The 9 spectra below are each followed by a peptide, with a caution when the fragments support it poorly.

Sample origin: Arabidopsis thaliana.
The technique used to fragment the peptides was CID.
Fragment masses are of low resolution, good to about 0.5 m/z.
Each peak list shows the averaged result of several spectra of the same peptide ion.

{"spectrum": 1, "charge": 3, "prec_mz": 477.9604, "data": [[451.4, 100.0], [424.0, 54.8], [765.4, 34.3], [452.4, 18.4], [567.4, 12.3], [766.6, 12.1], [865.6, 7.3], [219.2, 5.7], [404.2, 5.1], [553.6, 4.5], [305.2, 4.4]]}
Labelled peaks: 451.4 y1 +K(itraq8), 765.4 b4, 553.6 a2, 452.4 y1 isotope, 766.6 b4 isotope
Sequence: (itraq8)-IYAIDTK(itraq8) [highly likely]
Bonds covered: 2 of 6
Residues whose order the peaks leave open: I1-I4, D5-T6

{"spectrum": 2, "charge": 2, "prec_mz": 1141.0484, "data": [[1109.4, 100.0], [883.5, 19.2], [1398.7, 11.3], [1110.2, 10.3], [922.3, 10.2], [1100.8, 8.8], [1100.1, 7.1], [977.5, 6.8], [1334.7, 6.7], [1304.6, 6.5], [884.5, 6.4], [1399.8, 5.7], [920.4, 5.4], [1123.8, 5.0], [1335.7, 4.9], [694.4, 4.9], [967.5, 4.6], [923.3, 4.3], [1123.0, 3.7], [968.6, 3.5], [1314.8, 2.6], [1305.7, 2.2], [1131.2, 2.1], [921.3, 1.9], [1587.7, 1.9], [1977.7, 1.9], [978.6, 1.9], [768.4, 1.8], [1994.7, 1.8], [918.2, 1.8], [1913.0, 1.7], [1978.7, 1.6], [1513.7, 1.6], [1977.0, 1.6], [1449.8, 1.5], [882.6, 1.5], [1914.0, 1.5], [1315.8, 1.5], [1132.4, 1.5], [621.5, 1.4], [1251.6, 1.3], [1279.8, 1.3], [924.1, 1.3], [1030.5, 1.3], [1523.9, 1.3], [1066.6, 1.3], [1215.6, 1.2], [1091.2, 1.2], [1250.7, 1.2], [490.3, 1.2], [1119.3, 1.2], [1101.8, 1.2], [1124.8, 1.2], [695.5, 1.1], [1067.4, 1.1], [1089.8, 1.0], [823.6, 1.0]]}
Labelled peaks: 694.4 y6, 967.5 y9 +GSE, 1398.7 y13, 883.5 b5, 1314.8 b9, 1587.7 b12 +GSE, 695.5 y6 isotope, 884.5 b5 isotope, 968.6 y9 isotope, 1315.8 b9 isotope, 1399.8 y13 isotope
Sequence: (itraq8)-GQMFDM(ox)QGVGSEGTTFLR [almost certain]
Bonds covered: 3 of 17
Residues whose order the peaks leave open: G1-D5, M6-V9, G10-E12, G13-R18

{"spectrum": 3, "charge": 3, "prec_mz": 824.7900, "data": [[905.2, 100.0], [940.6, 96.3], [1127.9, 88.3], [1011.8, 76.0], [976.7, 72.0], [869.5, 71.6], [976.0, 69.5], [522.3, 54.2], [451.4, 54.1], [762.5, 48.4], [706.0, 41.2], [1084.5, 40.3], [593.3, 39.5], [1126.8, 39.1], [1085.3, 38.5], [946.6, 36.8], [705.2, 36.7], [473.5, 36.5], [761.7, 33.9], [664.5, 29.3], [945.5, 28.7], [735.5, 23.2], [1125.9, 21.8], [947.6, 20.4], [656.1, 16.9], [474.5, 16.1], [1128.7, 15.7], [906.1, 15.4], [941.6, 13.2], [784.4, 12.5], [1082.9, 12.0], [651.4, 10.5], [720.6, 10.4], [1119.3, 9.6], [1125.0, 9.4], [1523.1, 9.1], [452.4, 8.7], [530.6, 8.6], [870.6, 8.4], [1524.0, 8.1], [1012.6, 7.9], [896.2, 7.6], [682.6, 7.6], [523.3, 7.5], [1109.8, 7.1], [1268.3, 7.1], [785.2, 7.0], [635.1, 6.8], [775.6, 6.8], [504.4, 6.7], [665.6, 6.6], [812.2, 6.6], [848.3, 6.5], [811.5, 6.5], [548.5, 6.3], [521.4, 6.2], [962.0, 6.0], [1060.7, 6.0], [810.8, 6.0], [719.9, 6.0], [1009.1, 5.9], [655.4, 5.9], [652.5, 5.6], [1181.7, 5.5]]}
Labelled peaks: 451.4 y1 +K(itraq8), 522.3 y2 +A, 593.3 y3 +A, 664.5 y4 +A, 735.5 y5 +A, 962.0 y17++, 651.4 b4, 1181.7 b9, 635.1 b10++ +S, 719.9 b12++ +LG, 869.5 b15++ +EAV, 905.2 b16++ +A, 940.6 b17++ +A, 976.0 b18++ +A, 1011.8 b19++ +A, 504.4 y2-H2O, 682.6 b11-H2O++, 896.2 b16-H2O++, 784.4 b13++ or y13++, 452.4 y1 isotope, 523.3 y2 isotope, 652.5 b4 isotope, 665.6 y4 isotope
Sequence: (itraq8)-SASTPSAFQSLGEAVAAAAK(itraq8) [almost certain]
Bonds covered: 10 of 19
Residues whose order the peaks leave open: S1-S3, P5-Q9, L11-G12, E13-V15

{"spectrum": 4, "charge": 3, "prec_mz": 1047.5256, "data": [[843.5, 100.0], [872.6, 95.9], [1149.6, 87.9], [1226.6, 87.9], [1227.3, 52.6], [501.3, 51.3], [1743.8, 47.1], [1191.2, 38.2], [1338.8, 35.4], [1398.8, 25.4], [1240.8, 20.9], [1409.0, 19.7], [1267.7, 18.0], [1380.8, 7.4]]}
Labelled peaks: 501.3 y4, 843.5 y8, 1267.7 b9, 1338.8 b10 +A, 1743.8 b13 +QNY, 872.6 b13++, 1149.6 b18++, 1380.8 y13-NH3, 1191.2 b19-H2O++, 1226.6 b20-H2O++
Sequence: (itraq8)-SYSPVDNVTAQNYPNMLVTAGLNDPR [about even]

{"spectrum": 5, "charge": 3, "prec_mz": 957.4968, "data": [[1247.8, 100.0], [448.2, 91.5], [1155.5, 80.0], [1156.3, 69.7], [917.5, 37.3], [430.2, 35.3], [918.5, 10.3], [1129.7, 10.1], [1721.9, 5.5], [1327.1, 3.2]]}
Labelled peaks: 448.2 y4, 917.5 y9, 1155.5 b19++, 1247.8 b21++ +IA, 430.2 y4-H2O, 1129.7 y11-H2O, 918.5 y9 isotope
Sequence: (itraq8)-EPATLLEYSMNAVTEGIDAIATTR [about even]

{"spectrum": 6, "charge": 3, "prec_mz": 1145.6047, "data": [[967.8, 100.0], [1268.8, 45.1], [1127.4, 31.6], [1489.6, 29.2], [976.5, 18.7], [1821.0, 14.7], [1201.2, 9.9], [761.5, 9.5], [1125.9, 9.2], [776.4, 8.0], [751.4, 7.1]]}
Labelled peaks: 776.4 y6, 751.4 y13++, 976.5 b7, 1489.6 b12, 1821.0 b15 +PAY, 967.8 b16++ +L
Sequence: (itraq8)-LGSEVSVQGNVDPAYLFSPLPALTEEIER [about even]

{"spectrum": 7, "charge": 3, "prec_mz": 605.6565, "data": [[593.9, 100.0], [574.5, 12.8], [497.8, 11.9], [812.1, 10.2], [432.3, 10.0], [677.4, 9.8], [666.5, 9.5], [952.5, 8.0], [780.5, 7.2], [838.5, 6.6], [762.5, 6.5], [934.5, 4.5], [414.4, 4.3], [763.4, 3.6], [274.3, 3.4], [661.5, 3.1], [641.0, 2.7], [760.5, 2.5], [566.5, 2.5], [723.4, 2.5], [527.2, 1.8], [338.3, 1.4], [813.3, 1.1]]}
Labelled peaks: 274.3 y2 +VR, 666.5 y6, 723.4 y7 +G, 838.5 y8 +N(deam), 952.5 y9 +N, 574.5 b3 +(itraq8)-GIV, 661.5 b4 +S, 432.3 b6++ +TT, 677.4 b11++, 934.5 y9-H2O, 566.5 b9-H2O++, 812.1 b14-H2O++
Sequence: (itraq8)-GIVSTTNN(deam)GGFTSVR [highly likely] or (itraq8)-GIVSTTN(deam)NGGFTSVR [less likely]
Bonds covered: 8 of 14
Residues whose order the peaks leave open: G1-V3, G10-F11, T12-S13, V14-R15

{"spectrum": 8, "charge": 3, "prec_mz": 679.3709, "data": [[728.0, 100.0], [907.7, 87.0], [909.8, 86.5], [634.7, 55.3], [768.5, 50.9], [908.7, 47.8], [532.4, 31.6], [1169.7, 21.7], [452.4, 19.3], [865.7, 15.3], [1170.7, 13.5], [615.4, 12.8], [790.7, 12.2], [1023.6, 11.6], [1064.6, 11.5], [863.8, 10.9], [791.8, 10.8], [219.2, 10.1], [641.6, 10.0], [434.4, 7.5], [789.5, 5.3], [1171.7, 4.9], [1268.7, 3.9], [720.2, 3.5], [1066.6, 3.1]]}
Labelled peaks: 768.5 y4, 532.4 b2 +(itraq8)-NL, 1169.7 b7, 1268.7 b8 +V, 634.7 b8++, 728.0 b10++ +EG, 615.4 b3-H2O, 1170.7 b7 isotope
Sequence: (itraq8)-NLTPYEFVEGMK(itraq8) [highly likely]
Bonds covered: 4 of 11
Residues whose order the peaks leave open: N1-L2, T3-F7, E9-G10, M11-K12

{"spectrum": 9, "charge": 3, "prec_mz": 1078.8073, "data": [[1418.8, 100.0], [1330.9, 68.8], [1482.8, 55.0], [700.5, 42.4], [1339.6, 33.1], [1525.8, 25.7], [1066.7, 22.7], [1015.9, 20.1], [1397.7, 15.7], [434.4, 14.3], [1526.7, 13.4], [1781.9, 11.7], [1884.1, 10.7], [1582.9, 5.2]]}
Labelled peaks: 700.5 y7, 434.4 b1 +(itraq8)-E, 1397.7 b9, 1525.8 b11 +GA, 1582.9 b12 +G, 1884.1 b15 +SLT, 1339.6 b22++, 1526.7 b11 isotope
Sequence: (itraq8)-EVSNC(cam)IN(deam)C(cam)DGAGSLTC(cam)TTC(cam)Q(deam)GSGVQPR [less likely] or (itraq8)-EVSN(deam)C(cam)INC(cam)DGAGSLTC(cam)TTC(cam)Q(deam)GSGVQPR [less likely] or (itraq8)-EVSNC(cam)IN(deam)C(cam)DGAGSLTC(cam)TTC(cam)QGSGVQ(deam)PR [less likely] or (itraq8)-EVSN(deam)C(cam)INC(cam)DGAGSLTC(cam)TTC(cam)QGSGVQ(deam)PR [less likely]